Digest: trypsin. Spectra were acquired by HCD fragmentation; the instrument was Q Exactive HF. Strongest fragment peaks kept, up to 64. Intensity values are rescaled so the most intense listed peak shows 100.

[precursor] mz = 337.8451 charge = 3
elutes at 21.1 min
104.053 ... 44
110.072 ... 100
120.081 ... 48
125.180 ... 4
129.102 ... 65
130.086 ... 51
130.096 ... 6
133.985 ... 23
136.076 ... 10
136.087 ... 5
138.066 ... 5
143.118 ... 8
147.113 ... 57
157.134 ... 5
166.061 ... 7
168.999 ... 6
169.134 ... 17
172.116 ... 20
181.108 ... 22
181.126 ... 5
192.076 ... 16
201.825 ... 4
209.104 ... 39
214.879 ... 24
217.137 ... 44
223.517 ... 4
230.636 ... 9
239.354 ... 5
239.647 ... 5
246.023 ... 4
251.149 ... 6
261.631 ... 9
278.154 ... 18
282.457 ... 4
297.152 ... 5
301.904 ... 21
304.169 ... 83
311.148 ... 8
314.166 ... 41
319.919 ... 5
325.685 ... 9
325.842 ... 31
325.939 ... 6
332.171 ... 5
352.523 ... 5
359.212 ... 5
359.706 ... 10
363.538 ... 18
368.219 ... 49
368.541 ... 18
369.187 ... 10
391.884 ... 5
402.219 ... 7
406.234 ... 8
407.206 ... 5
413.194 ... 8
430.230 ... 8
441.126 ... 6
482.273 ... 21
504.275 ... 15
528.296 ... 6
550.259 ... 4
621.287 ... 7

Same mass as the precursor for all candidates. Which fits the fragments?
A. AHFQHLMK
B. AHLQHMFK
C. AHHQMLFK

Final answer: A, AHFQHLMK. The number of matched b and y ions is 7 for A, 3 for B and 3 for C.

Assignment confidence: 0.95
Fragment matches: 110.07 [imm. H]; 129.10 [y1-H2O]; 147.11 [y1]; 130.09 [y1-NH3]; 120.08 [imm. F]; 104.05 [imm. M]; 314.17 [y7+++]; 209.10 [b2]; 181.11 [a2]; 278.15 [y2]; 311.15 [b5++]; 413.19 [int. HFQ]; 621.29 [b5]; 402.22 [y6++]; 528.30 [y4]; 332.17 [prec-NH3+++]